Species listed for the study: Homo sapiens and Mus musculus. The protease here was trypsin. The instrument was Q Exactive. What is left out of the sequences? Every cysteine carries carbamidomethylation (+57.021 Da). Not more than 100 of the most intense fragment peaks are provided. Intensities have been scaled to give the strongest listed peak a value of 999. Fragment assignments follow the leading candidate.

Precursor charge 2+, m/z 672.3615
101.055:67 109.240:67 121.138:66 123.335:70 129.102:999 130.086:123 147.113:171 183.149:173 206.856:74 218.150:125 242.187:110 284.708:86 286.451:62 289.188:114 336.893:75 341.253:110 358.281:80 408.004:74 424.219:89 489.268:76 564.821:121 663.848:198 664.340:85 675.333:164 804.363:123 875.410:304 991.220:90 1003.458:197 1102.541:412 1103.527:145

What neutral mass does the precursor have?
1342.708 Da, i.e. (m/z − 1.00728) × 2.

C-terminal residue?
That is lysine (K).

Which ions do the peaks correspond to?
- 129.102: y1-H2O
- 130.086: y1-NH3
- 147.113: y1
- 218.150: y2
- 242.187: b2
- 289.188: y3
- 341.253: b3
- 489.268: y5
- 663.848: precursor-NH3^2
- 675.333: y7
- 804.363: y8
- 875.410: y9
- 1003.458: y10
- 1102.541: y11

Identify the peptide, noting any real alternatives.
KIVQAEGEAEAAK, 99%

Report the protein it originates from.
Prohibitin-2 (PHB2, Q99623, Homo sapiens), residues 224 to 236.